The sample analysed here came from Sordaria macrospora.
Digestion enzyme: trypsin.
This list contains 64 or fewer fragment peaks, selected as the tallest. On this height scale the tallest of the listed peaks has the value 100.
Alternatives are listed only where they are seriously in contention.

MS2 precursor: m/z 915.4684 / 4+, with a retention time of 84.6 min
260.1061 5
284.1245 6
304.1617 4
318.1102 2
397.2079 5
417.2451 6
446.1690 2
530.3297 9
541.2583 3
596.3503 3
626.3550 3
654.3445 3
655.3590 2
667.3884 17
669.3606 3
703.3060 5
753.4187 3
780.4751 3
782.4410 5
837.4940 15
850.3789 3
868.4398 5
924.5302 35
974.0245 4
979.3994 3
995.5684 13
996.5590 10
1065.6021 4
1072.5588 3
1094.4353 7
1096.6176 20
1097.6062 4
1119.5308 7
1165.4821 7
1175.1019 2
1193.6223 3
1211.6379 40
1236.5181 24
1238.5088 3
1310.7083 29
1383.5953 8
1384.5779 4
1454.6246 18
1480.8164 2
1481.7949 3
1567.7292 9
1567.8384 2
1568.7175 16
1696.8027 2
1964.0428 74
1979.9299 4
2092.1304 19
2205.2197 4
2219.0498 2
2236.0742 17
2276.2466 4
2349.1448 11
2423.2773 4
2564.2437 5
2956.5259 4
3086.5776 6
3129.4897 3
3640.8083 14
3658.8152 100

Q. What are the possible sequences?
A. GEMQKEFEDAAFALKPGEISGIVDTASGLHLIER - almost certain, 99%

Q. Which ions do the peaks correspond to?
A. 260.1061 [internal-MQ] | 284.1245 [internal-PGE] | 304.1617 [y(2)] | 318.1102 [b(3)] | 397.2079 [internal-PGEI] | 417.2451 [y(3)] | 446.1690 [b(4)] | 530.3297 [y(4)] | 541.2583 [internal-PGEISG] | 655.3590 [y(19) 3+] | 667.3884 [y(5)] | 703.3060 [b(6)] | 780.4751 [y(6)] | 837.4940 [y(7)] | 850.3789 [b(7)] | 924.5302 [y(8)] | 974.0245 [y(19)-NH3 2+] | 979.3994 [b(8)] | 995.5684 [y(9)] | 1094.4353 [b(9)] | 1096.6176 [y(10)] | 1165.4821 [b(10)] | 1193.6223 [y(11)-H2O] | 1211.6379 [y(11)] | 1236.5181 [b(11)] | 1310.7083 [y(12)] | 1383.5953 [b(12)] | 1454.6246 [b(13)] | 1480.8164 [y(14)] | 1567.7292 [b(14)] | 1567.8384 [y(15)] | 1964.0428 [y(19)] | 2092.1304 [y(20)] | 2205.2197 [y(21)] | 2219.0498 [b(21)-NH3] | 2236.0742 [b(21)] | 2276.2466 [y(22)] | 2349.1448 [b(22)] | 2956.5259 [y(28)] | 3129.4897 [b(30)]

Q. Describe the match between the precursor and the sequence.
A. The m/z calculates to 915.4660, so the error is +2.6 ppm.

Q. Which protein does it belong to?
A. Peptidyl-prolyl cis-trans isomerase (SMACR_08818, A0A8S8ZGL9), residues 156 to 189.

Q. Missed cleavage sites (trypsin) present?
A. 1 altogether: after K5.

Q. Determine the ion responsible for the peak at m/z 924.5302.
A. What appears at m/z 924.5302 is y(8), namely the last 8 residues (SGLHLIER), charge 1+.